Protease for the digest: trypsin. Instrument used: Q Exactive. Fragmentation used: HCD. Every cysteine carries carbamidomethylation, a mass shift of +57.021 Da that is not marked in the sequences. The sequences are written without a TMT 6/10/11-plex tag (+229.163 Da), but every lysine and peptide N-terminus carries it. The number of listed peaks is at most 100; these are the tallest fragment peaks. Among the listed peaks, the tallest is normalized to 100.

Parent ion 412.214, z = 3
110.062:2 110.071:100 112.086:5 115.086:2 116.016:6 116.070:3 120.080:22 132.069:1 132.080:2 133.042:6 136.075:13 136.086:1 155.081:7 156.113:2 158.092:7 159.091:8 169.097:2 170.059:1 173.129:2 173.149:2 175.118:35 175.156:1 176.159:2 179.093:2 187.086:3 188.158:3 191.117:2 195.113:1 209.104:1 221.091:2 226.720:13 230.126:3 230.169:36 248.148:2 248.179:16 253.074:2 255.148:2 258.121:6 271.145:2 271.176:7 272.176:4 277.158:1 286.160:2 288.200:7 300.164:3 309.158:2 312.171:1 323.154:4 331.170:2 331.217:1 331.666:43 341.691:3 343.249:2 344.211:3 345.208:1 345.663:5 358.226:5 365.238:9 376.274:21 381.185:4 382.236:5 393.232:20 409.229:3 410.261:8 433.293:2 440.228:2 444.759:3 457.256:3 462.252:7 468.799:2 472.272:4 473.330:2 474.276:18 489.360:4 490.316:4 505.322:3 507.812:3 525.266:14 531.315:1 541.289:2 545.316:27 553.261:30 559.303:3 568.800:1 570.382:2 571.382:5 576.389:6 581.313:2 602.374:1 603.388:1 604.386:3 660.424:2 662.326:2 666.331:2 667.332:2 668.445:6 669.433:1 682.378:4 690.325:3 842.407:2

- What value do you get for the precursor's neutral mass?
  That works out to 1233.620 Da: (m/z − 1.00728) × 3.

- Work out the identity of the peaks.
  175.118: y(1) +R; 288.200: y(2) +L; 474.276: y(3) +W; 545.316: y(4) +A; 682.378: y(5) +H; 341.691: y(5)²⁺; 842.407: y(6) +C; 393.232: b(1) +Y; 553.261: b(2) +C; 690.325: b(3) +H; 345.663: b(3)²⁺; 381.185: b(4)²⁺ +A; 158.092: y(1)-NH3; 271.176: y(2)-NH3; 457.256: y(3)-NH3; 365.238: a(1); 525.266: a(2); 662.326: a(3); 209.104: int HA; 230.126: int AW-CO; 258.121: int AW; 272.176: int WL-CO; 300.164: int WL; 110.071: imm(H); 112.086: imm(R-NH3); 133.042: imm(C(cam)); 136.075: imm(Y); 159.091: imm(W); 230.169: cleaved tag

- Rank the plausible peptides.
  YCHAWLR
Conf.: very high